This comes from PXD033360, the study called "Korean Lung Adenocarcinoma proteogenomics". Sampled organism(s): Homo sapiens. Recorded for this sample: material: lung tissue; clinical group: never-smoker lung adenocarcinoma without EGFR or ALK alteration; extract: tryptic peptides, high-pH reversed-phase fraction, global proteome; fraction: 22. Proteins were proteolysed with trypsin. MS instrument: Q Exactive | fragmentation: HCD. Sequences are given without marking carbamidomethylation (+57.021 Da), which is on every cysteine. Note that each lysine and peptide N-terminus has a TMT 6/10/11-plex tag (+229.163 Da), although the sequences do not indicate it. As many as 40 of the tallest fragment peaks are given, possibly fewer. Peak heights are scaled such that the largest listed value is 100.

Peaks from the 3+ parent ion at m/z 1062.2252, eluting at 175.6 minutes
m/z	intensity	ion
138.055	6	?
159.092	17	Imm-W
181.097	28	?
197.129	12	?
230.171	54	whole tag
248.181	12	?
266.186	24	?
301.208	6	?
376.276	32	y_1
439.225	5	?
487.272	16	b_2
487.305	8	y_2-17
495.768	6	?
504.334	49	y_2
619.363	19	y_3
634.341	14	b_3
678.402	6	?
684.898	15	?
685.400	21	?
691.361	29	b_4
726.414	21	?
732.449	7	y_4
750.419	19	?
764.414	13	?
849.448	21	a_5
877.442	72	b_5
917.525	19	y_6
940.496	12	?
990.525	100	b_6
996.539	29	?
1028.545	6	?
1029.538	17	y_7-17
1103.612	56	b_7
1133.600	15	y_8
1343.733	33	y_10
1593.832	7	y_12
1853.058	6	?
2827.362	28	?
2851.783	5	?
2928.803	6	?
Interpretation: QEFGWLIPM[Oxidation]LMSYPLSEGQLDQK
P(correct): 60%
Runners-up: QEFGWLIPMLM[Oxidation]SYPLSEGQLDQK, 35%
The doubt is over which residue is modified.
Organism: Homo sapiens